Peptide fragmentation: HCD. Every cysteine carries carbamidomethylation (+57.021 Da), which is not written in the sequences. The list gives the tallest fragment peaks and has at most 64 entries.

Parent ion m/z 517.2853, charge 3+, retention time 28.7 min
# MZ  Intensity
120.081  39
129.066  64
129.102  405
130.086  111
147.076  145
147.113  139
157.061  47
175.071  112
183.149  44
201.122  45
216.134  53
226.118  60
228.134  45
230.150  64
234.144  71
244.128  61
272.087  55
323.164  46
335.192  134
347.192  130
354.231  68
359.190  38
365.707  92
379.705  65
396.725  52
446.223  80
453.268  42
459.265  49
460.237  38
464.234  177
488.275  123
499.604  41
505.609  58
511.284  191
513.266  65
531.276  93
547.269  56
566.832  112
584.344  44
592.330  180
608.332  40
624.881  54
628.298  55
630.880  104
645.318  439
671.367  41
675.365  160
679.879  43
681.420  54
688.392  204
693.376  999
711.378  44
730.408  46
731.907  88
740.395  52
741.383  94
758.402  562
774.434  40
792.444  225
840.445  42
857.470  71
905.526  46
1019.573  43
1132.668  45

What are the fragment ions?
464.234 is y4, 592.330 is y5, 693.376 is y6, 347.192 is y6++, 792.444 is y7, 396.725 is y7++, 905.526 is y8, 453.268 is y8++, 1019.573 is y9, 566.832 is y10++, 630.880 is y11++, 688.392 is y12++, 459.265 is y12+++, 731.907 is y13++, 488.275 is y13+++, 175.071 is b2, 531.276 is b5, 645.318 is b6, 323.164 is b6++, 758.402 is b7, 379.705 is b7++, 857.470 is b8, 446.223 is y4-H2O, 675.365 is y6-H2O, 774.434 is y7-H2O, 679.879 is y12-NH3++, 157.061 is b2-H2O, 272.087 is b3-H2O, 513.266 is b5-H2O, 628.298 is b6-NH3, 740.395 is b7-H2O, 741.383 is b7-NH3, 840.445 is b8-NH3, 147.076 is a2, 730.408 is a7, 511.284 is parent-H2O+++, 201.122 is int. VT, 216.134 is int. DK-CO, 228.134 is int. LN, 230.150 is int. TK, 244.128 is int. DK

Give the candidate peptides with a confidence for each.
SSDKLNLVTKTKTD
Estimated confidence: firm